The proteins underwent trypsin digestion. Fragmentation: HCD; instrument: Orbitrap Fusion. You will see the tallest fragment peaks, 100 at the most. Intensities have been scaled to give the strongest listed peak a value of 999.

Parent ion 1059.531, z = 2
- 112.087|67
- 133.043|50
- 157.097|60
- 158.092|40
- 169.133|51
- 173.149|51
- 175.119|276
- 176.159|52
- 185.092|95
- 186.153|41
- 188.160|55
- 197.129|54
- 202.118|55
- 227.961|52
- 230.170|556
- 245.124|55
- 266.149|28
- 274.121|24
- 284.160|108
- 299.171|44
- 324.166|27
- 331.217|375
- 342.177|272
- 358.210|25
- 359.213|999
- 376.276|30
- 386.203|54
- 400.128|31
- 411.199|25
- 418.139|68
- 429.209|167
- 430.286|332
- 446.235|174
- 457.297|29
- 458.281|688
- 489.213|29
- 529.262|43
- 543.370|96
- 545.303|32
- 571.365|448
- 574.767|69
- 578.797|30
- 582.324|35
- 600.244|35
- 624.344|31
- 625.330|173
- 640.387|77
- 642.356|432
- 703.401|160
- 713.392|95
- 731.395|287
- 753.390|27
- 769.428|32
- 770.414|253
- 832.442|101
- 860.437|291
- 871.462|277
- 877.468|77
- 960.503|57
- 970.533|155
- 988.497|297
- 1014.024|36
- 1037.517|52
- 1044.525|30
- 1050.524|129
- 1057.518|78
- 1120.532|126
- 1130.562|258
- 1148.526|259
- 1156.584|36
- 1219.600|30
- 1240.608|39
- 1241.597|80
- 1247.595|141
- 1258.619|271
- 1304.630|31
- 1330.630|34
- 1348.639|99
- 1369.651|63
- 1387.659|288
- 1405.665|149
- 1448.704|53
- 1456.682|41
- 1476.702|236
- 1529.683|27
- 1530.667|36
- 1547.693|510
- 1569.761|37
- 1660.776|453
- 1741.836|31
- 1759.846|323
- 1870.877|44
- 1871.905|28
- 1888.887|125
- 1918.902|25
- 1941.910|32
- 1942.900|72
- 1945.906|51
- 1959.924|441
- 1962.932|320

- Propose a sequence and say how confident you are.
  [TMT6plex]-EVLC[Carbamidomethyl]EQC[Carbamidomethyl]VTGAPVSPSR - 99%

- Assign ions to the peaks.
  359.21: b_1, 458.28: b_2, 230.17: tag ion, 1547.69: y_14, 1660.78: y_15, 571.37: b_3, 642.36: y_6, 331.22: a_1, 430.29: a_2, 1759.85: b_14, 988.50: b_6, 860.44: b_5, 1387.66: y_13, 731.40: b_4, 871.46: y_9, 175.12: y_1, 342.18: y_3-NH3, 1258.62: y_12, 1148.53: b_7, 1130.56: y_11, 770.41: y_8, 1476.70: b_11, 446.24: y_4, 625.33: y_6-NH3, 429.21: y_4-NH3, 703.40: a_4, 970.53: y_10, 1405.67: b_10, 1247.60: b_8, 1050.52: precursor-H2O^2, 1120.53: a_7, 284.16: internal-PVS, 832.44: a_5, 1348.64: b_9, 543.37: a_3, 185.09: internal-SP, 713.39: y_7, 1241.60: y_12-NH3, 418.14: internal-C[Carbamidomethyl]EQ, 112.09: imm. R-NH3, 1369.65: y_13-H2O, 157.10: internal-SP-CO, 960.50: a_6, 245.12: y_2-NH3, 197.13: internal-PV, 1448.70: a_11, 169.13: internal-PV-CO, 133.04: imm. C(cam), 158.09: y_1-NH3, 1240.61: y_12-H2O, 1530.67: y_14-NH3, 1330.63: b_9-H2O, 545.30: y_5, 400.13: internal-C[Carbamidomethyl]EQ-H2O, 1741.84: b_14-H2O, 624.34: y_6-H2O, 1219.60: a_8, 489.21: internal-QC[Carbamidomethyl]VT, 266.15: internal-PVS-H2O, 753.39: y_8-NH3, 1529.68: y_14-H2O, 274.12: internal-LC[Carbamidomethyl]

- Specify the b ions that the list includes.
  b1, b2, b3, b4, b5, b6, b7, b8, b9, b10, b11 and b14.